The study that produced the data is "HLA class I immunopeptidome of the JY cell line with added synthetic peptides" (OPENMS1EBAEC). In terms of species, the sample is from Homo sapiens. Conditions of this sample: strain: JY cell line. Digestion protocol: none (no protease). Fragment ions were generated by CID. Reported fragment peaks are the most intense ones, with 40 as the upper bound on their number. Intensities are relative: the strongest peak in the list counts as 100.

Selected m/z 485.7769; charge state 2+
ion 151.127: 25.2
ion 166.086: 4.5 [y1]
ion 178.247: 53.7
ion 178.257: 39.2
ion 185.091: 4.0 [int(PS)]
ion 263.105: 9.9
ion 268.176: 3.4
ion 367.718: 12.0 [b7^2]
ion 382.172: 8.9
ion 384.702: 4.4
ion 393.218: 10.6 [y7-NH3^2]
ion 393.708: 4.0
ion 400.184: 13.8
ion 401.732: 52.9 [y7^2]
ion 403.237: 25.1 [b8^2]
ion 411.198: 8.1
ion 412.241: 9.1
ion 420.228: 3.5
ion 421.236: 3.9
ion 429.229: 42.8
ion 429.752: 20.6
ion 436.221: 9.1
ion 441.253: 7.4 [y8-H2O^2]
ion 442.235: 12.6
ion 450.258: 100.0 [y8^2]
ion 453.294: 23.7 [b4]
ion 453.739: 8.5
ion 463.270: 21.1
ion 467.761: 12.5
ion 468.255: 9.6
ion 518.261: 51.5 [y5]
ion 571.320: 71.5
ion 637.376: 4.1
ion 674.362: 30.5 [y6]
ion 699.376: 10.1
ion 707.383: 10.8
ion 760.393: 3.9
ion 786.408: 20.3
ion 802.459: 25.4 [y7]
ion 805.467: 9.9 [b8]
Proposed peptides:
1. APKRPPSAF, 0.99
Formula: C45H71N13O11 | Precursor error: -0.4 ppm | Matched intensity: 45% | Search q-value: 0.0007 | Order not shown by the fragments: P5-S7